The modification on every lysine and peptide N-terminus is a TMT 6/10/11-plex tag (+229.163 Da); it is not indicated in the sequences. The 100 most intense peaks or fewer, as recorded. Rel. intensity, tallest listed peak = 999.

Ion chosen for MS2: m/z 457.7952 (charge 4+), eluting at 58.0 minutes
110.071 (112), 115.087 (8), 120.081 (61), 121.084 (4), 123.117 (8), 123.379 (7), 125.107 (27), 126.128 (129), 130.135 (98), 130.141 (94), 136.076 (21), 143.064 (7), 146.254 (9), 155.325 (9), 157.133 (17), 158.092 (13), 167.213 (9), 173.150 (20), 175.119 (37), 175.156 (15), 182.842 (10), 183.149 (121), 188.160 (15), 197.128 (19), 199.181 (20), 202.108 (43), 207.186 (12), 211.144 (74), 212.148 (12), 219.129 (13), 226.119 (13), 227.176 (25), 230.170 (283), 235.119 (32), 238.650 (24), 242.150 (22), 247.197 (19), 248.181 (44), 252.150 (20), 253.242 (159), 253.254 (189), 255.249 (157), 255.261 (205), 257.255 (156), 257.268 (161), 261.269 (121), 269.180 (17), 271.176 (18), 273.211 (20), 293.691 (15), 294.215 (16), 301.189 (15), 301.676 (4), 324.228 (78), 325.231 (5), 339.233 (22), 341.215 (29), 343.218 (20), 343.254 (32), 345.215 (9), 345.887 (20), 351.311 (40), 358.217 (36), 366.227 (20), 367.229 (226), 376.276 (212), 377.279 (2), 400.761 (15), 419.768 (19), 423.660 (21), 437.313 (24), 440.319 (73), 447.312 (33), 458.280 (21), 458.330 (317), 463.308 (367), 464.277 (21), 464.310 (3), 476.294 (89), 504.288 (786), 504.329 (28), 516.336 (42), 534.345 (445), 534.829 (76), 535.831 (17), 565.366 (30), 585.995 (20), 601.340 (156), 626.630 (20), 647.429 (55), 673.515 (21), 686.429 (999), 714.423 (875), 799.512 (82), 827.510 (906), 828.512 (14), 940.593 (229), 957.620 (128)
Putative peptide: HHPILLQLLASK 99%
Theoretical neutral mass: 1827.1500 Da; Error: +0.9 ppm; Share of listed intensity explained: 71%; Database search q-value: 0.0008; Order not fixed by the main ion series: none
Labelled peaks: a4 686.429, b5 827.510, b4 714.423, b2 504.288, y3 534.345, y2 463.308, intact tag 230.170, b6 940.593, b1 367.229, y1 376.276, b3 601.340, reporter ion 126.128, int. PI-CO 183.149, immonium H 110.071, reporter ion 130.135, reporter ion 130.141, a2 476.294, a5 799.512, int. PIL 324.228, b7 2+ 534.829, int. PI 211.144, y4 647.429, y3-H2O 516.336, int. HP 235.119, int. IL 227.176, int. PILL 437.313, int. LQ 242.150, a1 339.233, int. IL-CO 199.181, b5 13C 828.512, int. PI 13C 212.148, int. PIL 13C 325.231, y2 13C 464.310, y1 13C 377.279

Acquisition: Derived from Lathyrus oleraceus subsp. oleraceus. Recorded for this sample: material: seed protein isolate. Protease: trypsin. Instrument: Q Exactive.